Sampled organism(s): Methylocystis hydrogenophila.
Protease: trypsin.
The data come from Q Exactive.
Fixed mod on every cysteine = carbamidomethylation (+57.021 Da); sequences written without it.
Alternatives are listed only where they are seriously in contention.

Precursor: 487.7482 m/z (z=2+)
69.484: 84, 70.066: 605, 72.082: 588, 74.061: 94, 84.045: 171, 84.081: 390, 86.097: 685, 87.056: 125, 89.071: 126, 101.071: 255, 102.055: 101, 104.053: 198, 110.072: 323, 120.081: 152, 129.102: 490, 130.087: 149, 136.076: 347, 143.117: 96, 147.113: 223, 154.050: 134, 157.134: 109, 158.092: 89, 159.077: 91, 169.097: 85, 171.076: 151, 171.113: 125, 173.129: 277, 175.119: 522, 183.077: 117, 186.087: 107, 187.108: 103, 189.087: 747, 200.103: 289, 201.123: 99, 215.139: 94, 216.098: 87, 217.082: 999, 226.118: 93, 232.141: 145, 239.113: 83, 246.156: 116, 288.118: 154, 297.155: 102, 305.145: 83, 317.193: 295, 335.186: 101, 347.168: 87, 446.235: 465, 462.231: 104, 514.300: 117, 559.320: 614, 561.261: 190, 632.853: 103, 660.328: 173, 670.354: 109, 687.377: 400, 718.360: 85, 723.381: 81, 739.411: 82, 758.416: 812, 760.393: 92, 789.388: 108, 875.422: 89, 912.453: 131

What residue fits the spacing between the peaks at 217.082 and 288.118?
The two peaks differ by 71.036; this matches alanine (A), residue mass 71.037.

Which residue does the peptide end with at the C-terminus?
Arginine (R)

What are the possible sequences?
{"SEAQLEAAR": "very high, 99%"}

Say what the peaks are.
175.12 -> y1; 246.16 -> y2; 317.19 -> y3; 446.24 -> y4; 559.32 -> y5; 687.38 -> y6; 758.42 -> y7; 217.08 -> b2; 288.12 -> b3; 158.09 -> y1-NH3; 670.35 -> y6-NH3; 335.19 -> y6-H2O++; 189.09 -> a2; 200.10 -> internal-AQ; 84.05 -> immonium E-H2O; 86.10 -> immonium L/I; 101.07 -> immonium Q; 102.06 -> immonium E

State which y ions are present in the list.
y1, y2, y3, y4, y5, y6 and y7.

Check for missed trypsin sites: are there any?
No missed cleavages.

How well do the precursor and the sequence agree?
From the calculated m/z, 487.7487, an error of -1.1 ppm follows.